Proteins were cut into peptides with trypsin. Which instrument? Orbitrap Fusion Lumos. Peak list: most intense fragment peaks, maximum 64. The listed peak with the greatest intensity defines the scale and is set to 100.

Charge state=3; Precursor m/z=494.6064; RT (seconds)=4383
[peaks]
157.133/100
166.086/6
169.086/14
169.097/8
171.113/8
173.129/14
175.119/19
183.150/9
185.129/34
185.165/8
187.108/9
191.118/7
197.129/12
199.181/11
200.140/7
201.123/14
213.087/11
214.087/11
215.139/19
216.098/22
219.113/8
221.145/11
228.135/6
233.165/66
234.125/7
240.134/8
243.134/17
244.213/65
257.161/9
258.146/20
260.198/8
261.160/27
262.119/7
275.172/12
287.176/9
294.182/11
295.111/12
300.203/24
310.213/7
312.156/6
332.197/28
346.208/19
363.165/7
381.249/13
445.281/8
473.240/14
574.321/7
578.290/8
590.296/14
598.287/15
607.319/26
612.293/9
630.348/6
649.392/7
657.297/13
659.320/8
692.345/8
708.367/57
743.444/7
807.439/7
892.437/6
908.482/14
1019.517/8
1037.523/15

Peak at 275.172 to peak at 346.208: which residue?
Subtraction gives 71.036, which matches the residue mass of alanine (A) (71.037).

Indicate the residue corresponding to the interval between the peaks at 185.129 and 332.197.
Measured gap 147.068 versus residue mass 147.068: a match to phenylalanine (F).

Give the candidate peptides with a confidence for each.
1) AIFIETVTNFAQK (99%)

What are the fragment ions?
a2 = 157.133; b2 = 185.129; y2-H2O = 257.161; y2-NH3 = 258.146; y2 = 275.172; b3 = 332.197; y3 = 346.208; int(TNF) = 363.165; b4 = 445.281; b5 = 574.321; y5-NH3 = 590.296; y5 = 607.319; y6 = 708.367; y7 = 807.439; y8 = 908.482; y9-H2O = 1019.517; y9 = 1037.523

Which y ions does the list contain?
y2, y3, y5, y6, y7, y8 and y9.

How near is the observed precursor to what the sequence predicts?
theoretical_mz=494.6048; error=+3.2 ppm.